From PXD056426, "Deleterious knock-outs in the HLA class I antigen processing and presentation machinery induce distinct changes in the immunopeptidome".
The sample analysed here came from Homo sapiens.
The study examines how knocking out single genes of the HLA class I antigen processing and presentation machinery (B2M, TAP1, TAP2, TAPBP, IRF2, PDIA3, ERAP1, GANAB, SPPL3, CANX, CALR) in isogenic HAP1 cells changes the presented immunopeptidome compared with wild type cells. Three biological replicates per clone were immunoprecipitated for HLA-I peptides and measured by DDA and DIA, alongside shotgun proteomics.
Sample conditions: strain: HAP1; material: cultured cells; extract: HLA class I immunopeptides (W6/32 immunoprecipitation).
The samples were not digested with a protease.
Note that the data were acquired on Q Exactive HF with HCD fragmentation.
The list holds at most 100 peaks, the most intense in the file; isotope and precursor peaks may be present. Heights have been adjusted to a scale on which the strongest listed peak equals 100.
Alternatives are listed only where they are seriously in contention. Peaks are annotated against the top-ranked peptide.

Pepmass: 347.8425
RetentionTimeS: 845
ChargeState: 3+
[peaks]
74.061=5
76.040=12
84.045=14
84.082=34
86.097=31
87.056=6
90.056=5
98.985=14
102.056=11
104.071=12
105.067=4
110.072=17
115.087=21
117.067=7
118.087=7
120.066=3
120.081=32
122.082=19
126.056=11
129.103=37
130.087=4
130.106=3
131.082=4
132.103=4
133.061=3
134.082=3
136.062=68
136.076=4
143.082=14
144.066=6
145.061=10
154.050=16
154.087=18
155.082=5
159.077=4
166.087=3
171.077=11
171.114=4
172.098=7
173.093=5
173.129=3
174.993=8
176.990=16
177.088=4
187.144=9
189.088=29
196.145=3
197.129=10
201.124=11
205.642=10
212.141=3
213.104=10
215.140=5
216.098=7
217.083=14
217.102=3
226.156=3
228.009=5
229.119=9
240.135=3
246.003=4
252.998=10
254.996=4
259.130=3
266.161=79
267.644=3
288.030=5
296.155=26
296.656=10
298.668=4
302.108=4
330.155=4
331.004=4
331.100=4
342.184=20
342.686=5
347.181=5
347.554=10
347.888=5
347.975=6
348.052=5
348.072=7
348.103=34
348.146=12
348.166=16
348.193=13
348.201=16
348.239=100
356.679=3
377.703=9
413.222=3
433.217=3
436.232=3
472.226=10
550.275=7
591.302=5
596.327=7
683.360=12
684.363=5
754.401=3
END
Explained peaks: [(132.103, "y1 +L"), (596.327, "y5"), (298.668, "y5^2"), (683.360, "y6 +S"), (342.184, "y6^2"), (754.401, "y7 +A"), (377.703, "y7^2"), (413.222, "y8^2 +A"), (217.083, "b2 +SE"), (189.088, "a2"), (84.045, "imm(E-H2O)"), (86.097, "imm(L/I)"), (87.056, "imm(N)"), (102.056, "imm(E)"), (110.072, "imm(H)"), (342.686, "y6^2 M+1"), (684.363, "y6 M+1")]
Top candidate: SEAASGNHRL (0.99)
Modified residues: none | Calculated monoisotopic mass: 1040.4999 Da | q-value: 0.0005 | Residues whose order the peaks leave open: S1-E2, G6-R9